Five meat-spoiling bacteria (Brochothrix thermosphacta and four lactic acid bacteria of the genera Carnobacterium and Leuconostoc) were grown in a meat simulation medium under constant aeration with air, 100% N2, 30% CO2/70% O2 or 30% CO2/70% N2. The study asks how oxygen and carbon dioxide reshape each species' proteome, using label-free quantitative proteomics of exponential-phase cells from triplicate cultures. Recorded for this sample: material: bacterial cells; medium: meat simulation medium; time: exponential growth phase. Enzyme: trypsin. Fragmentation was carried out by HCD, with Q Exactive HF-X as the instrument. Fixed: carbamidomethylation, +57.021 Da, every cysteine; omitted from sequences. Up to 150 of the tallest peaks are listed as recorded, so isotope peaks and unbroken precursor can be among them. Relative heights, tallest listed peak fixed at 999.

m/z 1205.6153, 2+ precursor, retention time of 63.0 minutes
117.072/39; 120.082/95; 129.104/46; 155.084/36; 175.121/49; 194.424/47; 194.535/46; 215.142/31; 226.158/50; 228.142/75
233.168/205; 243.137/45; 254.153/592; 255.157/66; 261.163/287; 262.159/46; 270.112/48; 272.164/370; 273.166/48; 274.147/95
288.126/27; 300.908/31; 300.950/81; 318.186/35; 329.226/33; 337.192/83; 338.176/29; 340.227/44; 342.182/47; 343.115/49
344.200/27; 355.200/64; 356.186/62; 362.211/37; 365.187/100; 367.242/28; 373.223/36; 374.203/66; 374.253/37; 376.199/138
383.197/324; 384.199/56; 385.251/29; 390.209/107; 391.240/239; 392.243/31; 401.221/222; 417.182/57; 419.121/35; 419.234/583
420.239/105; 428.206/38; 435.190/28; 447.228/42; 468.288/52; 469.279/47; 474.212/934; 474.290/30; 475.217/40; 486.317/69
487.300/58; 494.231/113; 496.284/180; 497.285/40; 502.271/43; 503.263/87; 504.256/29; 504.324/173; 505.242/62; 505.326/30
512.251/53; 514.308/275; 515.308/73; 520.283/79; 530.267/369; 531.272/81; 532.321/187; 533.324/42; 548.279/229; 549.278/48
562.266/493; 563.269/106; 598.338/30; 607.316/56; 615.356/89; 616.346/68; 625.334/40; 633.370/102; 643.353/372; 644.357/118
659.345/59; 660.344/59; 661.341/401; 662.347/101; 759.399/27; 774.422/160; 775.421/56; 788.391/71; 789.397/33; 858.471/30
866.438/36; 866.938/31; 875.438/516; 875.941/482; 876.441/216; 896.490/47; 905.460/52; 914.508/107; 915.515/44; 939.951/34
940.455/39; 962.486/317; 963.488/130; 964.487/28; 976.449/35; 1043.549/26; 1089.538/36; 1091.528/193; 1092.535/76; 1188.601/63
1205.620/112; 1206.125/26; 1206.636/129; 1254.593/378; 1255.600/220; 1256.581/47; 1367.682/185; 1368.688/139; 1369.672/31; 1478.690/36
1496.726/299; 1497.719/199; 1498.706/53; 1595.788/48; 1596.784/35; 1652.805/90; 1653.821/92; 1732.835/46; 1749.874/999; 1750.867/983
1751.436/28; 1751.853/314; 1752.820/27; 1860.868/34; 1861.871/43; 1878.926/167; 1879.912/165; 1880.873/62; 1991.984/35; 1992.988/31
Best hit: GTIFIEPGVEIYEGMIVGENSR
Estimated confidence: 0.99
Modified residues: none; Molecular formula: C107H168N26O35S; Bonds covered: 18 of 21; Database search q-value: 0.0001; Protein match: Large ribosomal subunit assembly factor BipA (typA, A0AAW9JUU0); Location: 512-533; Stretches of unproven order: G1-I3, N20-S21
What each peak is: 175.121 -> y1; 376.199 -> y3; 505.242 -> y4; 562.266 -> y5; 661.341 -> y6; 774.422 -> y7; 905.460 -> y8; 962.486 -> y9; 1091.528 -> y10; 1254.593 -> y11; 1367.682 -> y12; 1496.726 -> y13; 1595.788 -> y14; 1652.805 -> y15; 875.438 -> y16++; 1878.926 -> y17; 939.951 -> y17++; 1991.984 -> y18; 272.164 -> b3; 419.234 -> b4; 532.321 -> b5; 914.508 -> b9; 1043.549 -> b10; 1732.835 -> y16-NH3; 866.438 -> y16-H2O++; 1861.871 -> y17-NH3; 254.153 -> b3-H2O; 401.221 -> b4-H2O; 514.308 -> b5-H2O; 643.353 -> b6-H2O; 896.490 -> b9-H2O; 391.240 -> a4; 504.324 -> a5; 1205.620 -> precursor++; 155.084 -> PG internal; 215.142 -> TI internal; 233.168 -> IF-CO internal; 243.137 -> IE internal; 261.163 -> IF internal; 344.200 -> TIF-H2O internal; 362.211 -> TIF internal; 383.197 -> EPGV internal; 390.209 -> FIE internal; 496.284 -> PGVEI internal; 659.345 -> PGVEIY internal; 120.082 -> imm. F; 255.157 -> b3-H2O iso1; 273.166 -> b3 iso1; 384.199 -> EPGV internal iso1; 392.243 -> a4 iso1; 420.239 -> b4 iso1; 497.285 -> PGVEI internal iso1; 505.326 -> a5 iso1; 515.308 -> b5-H2O iso1; 533.324 -> b5 iso1; 563.269 -> y5 iso1; 644.357 -> b6-H2O iso1; 662.347 -> y6 iso1; 775.421 -> y7 iso1; 866.938 -> y16-H2O++ iso1; 875.941 -> y16++ iso1; 876.441 -> y16++ iso2; 915.515 -> b9 iso1; 940.455 -> y17++ iso1; 963.488 -> y9 iso1; 964.487 -> y9 iso2; 1092.535 -> y10 iso1; 1206.125 -> precursor++ iso1; 1255.600 -> y11 iso1; 1368.688 -> y12 iso1; 1497.719 -> y13 iso1; 1596.784 -> y14 iso1; 1653.821 -> y15 iso1; 1992.988 -> y18 iso1